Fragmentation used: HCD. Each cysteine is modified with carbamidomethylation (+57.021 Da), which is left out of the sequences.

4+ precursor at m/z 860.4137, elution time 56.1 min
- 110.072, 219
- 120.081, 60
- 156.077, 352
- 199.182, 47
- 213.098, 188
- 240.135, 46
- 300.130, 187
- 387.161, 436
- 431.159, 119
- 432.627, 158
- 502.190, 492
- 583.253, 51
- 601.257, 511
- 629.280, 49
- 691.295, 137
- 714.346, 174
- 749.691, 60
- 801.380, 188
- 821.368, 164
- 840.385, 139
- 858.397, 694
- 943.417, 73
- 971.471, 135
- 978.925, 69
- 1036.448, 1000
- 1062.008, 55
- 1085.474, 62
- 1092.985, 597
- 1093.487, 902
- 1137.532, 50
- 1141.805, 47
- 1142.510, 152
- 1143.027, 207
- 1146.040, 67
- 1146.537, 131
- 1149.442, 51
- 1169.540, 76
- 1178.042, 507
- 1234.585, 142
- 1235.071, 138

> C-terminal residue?
Histidine, i.e. H.

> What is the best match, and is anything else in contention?
DQDFHSGTFGGILHEPM(+15.99)ADLVALLGSLVDSSGH
Confidence in the match: high

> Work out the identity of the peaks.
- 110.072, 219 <Imm-H>
- 120.081, 60 <Imm-F>
- 156.077, 352 <y1+>
- 199.182, 47 <none>
- 213.098, 188 <y2+>
- 240.135, 46 <none>
- 300.130, 187 <y3+>
- 387.161, 436 <y4+>
- 431.159, 119 <PM(+15.99)AD internal>
- 432.627, 158 <none>
- 502.190, 492 <y5+>
- 583.253, 51 <y6-H2O+>
- 601.257, 511 <y6+>
- 629.280, 49 <b17+++>
- 691.295, 137 <b19+++>
- 714.346, 174 <y7+>
- 749.691, 60 <none>
- 801.380, 188 <y8+>
- 821.368, 164 <b15++>
- 840.385, 139 <y9-H2O+>
- 858.397, 694 <y9+>
- 943.417, 73 <b17++>
- 971.471, 135 <y10+>
- 978.925, 69 <b18++>
- 1036.448, 1000 <b19++>
- 1062.008, 55 <none>
- 1085.474, 62 <none>
- 1092.985, 597 <b20++>
- 1093.487, 902 <b20++ 13C>
- 1137.532, 50 <none>
- 1141.805, 47 <none>
- 1142.510, 152 <b21++>
- 1143.027, 207 <none>
- 1146.040, 67 <none>
- 1146.537, 131 <none>
- 1149.442, 51 <b11+>
- 1169.540, 76 <b22-NH3++>
- 1178.042, 507 <b22++>
- 1234.585, 142 <b23++>
- 1235.071, 138 <none>

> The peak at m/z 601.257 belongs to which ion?
That peak, m/z 601.257, is y6+: the last 6 residues (VDSSGH), charge 1+.

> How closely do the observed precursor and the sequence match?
+1.7 ppm, based on a calculated m/z of 860.4122.